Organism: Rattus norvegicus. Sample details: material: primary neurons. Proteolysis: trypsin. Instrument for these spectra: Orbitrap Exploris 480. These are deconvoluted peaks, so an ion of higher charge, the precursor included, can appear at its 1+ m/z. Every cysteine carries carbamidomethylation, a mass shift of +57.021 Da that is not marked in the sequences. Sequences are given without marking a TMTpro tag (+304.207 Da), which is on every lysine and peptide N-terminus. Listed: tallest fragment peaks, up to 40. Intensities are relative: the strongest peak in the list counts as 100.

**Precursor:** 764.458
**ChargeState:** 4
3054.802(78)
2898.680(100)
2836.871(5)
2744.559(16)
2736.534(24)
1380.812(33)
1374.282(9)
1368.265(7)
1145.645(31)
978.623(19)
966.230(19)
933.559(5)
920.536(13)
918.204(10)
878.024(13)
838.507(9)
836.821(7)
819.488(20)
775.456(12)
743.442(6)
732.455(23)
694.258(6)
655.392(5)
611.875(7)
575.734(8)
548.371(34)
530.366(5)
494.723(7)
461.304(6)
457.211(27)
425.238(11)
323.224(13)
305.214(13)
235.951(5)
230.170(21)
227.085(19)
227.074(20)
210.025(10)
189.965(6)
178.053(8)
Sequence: SGPKPFSAPKPQTSPSPK (confident, 99%)
Elemental formula: C115[13C]28H232N26[15N]8O37
Calculated monoisotopic mass: 3053.8020 Da
Backbone bonds with an ion: 9 of 17
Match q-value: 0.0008
From protein: Adenylyl cyclase-associated protein 1 (Cap1, Q08163)
Location: 294-311
Organism: Rattus norvegicus
Neutral mass: 3053.803 Da
Interpreted peaks: 548.37 y(2)+, 732.46 y(4)+, 819.49 y(5)+, 920.54 y(6)+, 1145.65 y(8)+, 978.62 b(4)+, 611.88 b(6)++, 655.39 b(7)++, 1380.81 b(8)+, 3054.80 precursor+, 305.21 intact tag